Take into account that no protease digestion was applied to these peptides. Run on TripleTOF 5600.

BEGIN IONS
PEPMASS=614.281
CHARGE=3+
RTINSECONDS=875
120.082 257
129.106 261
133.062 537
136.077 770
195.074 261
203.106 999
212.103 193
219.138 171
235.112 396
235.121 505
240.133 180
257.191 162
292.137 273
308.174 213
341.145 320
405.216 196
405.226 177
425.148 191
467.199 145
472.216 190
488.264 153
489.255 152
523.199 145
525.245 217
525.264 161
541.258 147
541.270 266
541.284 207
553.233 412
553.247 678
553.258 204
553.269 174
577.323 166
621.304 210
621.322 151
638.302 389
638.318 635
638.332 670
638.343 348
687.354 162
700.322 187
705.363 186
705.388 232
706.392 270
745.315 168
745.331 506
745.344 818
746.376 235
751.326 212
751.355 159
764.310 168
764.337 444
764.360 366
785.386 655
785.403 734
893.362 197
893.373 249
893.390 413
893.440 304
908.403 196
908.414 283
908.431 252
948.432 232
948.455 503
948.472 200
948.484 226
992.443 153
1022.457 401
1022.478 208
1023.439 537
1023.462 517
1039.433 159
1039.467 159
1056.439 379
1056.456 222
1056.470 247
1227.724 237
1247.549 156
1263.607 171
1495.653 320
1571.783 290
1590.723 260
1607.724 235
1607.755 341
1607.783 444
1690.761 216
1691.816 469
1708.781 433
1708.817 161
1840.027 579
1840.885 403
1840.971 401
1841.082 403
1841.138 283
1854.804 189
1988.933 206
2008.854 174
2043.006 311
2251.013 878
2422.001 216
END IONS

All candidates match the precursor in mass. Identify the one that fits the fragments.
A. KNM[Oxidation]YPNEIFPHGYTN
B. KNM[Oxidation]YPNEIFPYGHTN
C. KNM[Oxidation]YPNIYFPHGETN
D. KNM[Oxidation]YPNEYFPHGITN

KNM[Oxidation]YPNEYFPHGITN, choice D. Counting the matched b and y ions gives 7 for A, 7 for B, 5 for C and 11 for D.

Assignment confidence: 0.99
Ion assignments: 120.082 -> F immonium | 133.062 -> y1 | 136.077 -> Y immonium | 292.137 -> PHG internal | 341.145 -> PNE internal | 405.226 -> PHGI internal | 425.148 -> NM[Oxidation]Y internal | 525.245 -> a4 | 541.270 -> y5 | 553.247 -> b4 | 621.304 -> y6-NH3 | 638.332 -> y6 | 764.337 -> b6 | 785.386 -> y7 | 893.390 -> b7 | 948.455 -> y8 | 992.443 -> b8-CH4SO | 1039.433 -> b8-NH3 | 1056.439 -> b8 | 1590.723 -> b13-NH3 | 1607.724 -> b13 | 1690.761 -> b14-H2O | 1708.781 -> b14